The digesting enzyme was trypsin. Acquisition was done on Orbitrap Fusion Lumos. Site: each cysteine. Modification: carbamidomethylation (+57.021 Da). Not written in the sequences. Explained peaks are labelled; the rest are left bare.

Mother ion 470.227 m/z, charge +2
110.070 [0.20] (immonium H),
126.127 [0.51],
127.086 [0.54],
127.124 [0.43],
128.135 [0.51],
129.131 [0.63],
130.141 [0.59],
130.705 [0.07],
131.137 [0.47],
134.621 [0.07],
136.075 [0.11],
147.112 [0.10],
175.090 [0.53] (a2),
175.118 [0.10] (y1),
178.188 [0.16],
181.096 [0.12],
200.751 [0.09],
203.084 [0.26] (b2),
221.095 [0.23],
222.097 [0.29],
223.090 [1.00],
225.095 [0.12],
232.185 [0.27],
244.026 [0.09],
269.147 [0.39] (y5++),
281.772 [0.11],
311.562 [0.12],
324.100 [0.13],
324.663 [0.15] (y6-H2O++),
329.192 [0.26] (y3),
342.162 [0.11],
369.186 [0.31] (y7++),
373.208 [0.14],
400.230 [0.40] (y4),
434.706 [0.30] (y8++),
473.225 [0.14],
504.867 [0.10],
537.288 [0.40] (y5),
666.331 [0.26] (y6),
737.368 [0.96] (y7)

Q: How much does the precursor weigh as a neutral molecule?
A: A neutral mass of 938.439 Da follows from (m/z − 1.00728) × 2.

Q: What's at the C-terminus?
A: Arginine (R).

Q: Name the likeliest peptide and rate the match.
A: AMAEHAGPR (confidence 99%)

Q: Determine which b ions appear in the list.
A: b2.